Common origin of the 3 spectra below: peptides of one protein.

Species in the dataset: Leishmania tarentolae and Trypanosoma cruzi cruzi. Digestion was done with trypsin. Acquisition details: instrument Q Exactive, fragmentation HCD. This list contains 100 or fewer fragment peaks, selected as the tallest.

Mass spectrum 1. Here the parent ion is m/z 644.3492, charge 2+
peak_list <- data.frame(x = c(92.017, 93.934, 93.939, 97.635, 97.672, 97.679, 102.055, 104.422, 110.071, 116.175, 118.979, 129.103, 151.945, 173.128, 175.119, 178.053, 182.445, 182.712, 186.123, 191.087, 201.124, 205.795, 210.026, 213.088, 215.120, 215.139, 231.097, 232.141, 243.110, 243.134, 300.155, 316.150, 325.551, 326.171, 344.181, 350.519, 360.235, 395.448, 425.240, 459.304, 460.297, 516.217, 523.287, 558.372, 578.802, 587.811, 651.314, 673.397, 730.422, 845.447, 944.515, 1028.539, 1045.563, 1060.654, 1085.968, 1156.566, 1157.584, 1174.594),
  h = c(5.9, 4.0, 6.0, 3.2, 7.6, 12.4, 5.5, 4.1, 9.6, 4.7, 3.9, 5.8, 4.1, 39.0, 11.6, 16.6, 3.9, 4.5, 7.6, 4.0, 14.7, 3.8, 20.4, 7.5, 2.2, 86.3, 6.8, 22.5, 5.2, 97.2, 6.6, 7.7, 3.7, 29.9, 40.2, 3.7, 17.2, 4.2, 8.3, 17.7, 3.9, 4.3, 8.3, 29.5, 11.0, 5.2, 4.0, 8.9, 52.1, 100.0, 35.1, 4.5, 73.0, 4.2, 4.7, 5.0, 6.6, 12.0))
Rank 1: IETVDGDVVKGR, 99%
Labelled peaks:
  175.119 y1
  232.141 y2
  360.235 y3
  459.304 y4
  558.372 y5
  673.397 y6
  730.422 y7
  845.447 y8
  944.515 y9
  1045.563 y10
  523.287 y10++
  1174.594 y11
  587.811 y11++
  243.134 b2
  344.181 b3
  1028.539 y10-NH3
  1157.584 y11-NH3
  578.802 y11-H2O++
  326.171 b3-H2O
  425.240 b4-H2O
  215.139 a2
  173.128 int. TV-CO
  186.123 int. KG
  201.124 int. TV
  213.088 int. ET-H2O
  231.097 int. ET
  316.150 int. TVD
  102.055 immonium E

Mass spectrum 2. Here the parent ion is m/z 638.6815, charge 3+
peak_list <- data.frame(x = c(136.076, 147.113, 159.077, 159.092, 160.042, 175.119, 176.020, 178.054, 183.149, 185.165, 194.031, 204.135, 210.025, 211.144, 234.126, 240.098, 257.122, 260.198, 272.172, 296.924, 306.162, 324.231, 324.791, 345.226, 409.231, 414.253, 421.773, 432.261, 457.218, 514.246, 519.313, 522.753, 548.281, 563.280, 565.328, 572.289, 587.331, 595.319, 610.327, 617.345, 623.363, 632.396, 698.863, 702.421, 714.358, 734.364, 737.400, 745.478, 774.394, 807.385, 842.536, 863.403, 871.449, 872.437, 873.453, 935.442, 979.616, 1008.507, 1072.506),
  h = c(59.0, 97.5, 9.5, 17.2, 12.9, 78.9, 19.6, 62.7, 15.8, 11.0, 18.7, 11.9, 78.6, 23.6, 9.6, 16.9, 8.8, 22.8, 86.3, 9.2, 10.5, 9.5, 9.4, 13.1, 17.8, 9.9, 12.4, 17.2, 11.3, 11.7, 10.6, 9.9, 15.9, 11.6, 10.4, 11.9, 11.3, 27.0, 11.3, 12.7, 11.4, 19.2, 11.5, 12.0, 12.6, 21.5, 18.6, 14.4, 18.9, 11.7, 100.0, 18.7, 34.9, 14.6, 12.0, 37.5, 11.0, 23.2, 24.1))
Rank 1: VM[Oxidation]RFEQQHPLLSTALK, 99%
Labelled peaks:
  147.113 y1
  260.198 y2
  519.313 y5
  632.396 y6
  745.478 y7
  842.536 y8
  421.773 y8++
  807.385 b6
  935.442 b7
  1072.506 b8
  871.449 b7-CH4SO
  1008.507 b8-CH4SO
  617.345 prec-CH4SO+++
  324.231 int. PLL

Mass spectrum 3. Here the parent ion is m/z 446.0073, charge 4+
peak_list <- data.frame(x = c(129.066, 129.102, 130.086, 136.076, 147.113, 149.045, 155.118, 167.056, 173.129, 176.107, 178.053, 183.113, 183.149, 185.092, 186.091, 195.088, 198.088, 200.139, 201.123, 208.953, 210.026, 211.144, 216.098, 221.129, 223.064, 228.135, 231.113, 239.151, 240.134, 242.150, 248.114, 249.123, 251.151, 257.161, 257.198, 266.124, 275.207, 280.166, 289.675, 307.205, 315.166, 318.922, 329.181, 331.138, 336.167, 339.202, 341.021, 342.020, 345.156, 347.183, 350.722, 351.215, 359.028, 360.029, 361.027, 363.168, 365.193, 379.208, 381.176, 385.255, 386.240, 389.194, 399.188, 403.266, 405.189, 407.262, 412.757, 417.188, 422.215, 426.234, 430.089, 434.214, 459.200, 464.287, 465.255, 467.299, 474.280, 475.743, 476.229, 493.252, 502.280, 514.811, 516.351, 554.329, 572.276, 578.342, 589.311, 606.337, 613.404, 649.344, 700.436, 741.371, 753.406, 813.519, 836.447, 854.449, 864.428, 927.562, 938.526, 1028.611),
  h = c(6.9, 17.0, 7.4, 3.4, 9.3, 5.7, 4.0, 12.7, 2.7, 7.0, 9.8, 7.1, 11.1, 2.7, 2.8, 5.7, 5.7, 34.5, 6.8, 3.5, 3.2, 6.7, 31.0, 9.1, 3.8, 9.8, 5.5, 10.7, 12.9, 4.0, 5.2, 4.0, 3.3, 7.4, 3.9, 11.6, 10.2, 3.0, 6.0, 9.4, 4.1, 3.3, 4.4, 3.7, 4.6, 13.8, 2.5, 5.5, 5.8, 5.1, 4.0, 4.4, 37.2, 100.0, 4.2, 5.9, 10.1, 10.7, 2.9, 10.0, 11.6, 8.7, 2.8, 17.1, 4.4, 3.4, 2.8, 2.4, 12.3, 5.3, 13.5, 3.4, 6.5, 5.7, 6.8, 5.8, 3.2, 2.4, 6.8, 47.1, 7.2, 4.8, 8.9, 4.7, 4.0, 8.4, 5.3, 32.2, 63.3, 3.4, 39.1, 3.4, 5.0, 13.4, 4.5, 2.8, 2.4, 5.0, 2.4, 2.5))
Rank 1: NIHGAIFTNLSPIQKK, 99%
Labelled peaks:
  147.113 y1
  275.207 y2
  403.266 y3
  516.351 y4
  613.404 y5
  307.205 y5++
  700.436 y6
  350.722 y6++
  813.519 y7
  407.262 y7++
  927.562 y8
  464.287 y8++
  1028.611 y9
  514.811 y9++
  228.135 b2
  365.193 b3
  422.215 b4
  493.252 b5
  606.337 b6
  753.406 b7
  854.449 b8
  129.102 y1-H2O
  130.086 y1-NH3
  257.198 y2-H2O
  385.255 y3-H2O
  386.240 y3-NH3
  347.183 b3-H2O
  405.189 b4-NH3
  476.229 b5-NH3
  589.311 b6-NH3
  836.447 b8-H2O
  475.743 b9-H2O++
  200.139 a2
  465.255 a5
  578.342 a6
  129.066 int. GA
  173.129 int. LS-CO
  183.113 int. LS-H2O
  183.149 int. PI-CO
  185.092 int. SP
  195.088 int. HG
  198.088 int. TN-H2O
  201.123 int. LS
  211.144 int. PI
  216.098 int. TN
  221.129 int. FT-CO
  231.113 int. FT-H2O
  242.150 int. IQ
  249.123 int. FT
  251.151 int. IH
  257.161 int. QK
  266.124 int. HGA
  315.166 int. NLS
  329.181 int. TNL
  339.202 int. PIQ
  345.156 int. FTN-H2O
  363.168 int. FTN
  379.208 int. IHGA
  426.234 int. SPIQ
  467.299 int. PIQK

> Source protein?
Uncharacterized protein (LtaPh_2005600, A0A640KEI6, Leishmania tarentolae).

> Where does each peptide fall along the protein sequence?
IETVDGDVVKGR (39-50), NIHGAIFTNLSPIQKK (98-113), VMRFEQQHPLLSTALK (129-144).

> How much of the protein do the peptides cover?
10% of the sequence (44 out of 429 residues).